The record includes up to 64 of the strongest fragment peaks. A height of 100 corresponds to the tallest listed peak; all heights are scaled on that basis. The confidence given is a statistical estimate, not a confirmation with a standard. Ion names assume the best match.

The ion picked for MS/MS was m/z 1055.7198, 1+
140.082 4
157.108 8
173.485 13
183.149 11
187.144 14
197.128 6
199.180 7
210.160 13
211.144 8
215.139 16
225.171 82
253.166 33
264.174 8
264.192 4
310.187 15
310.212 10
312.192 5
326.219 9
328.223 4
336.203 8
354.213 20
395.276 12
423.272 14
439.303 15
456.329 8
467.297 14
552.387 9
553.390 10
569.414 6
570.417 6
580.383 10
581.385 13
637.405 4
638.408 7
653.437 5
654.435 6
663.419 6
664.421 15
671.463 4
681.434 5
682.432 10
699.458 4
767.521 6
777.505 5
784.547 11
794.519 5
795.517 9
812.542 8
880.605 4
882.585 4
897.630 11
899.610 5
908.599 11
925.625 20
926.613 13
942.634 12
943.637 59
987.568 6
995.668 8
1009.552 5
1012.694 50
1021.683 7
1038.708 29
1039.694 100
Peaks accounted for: no ion series assigned
Leading candidate: unidentified

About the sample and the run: Material from Homo sapiens was analysed. The sample: run type: fraction series; strain: SK-N-MC expressing HLA-A*02:01; material: cells; health: Ewing sarcoma; treatment: interferon gamma; dose: 100 IU/mL; time: 24 h; extract: HLA class I peptides (bb7.2 immunoprecipitation); fraction: 7. The spectra come from peptides that were not subjected to protease digestion. Recorded with HCD fragmentation (instrument: Orbitrap Fusion).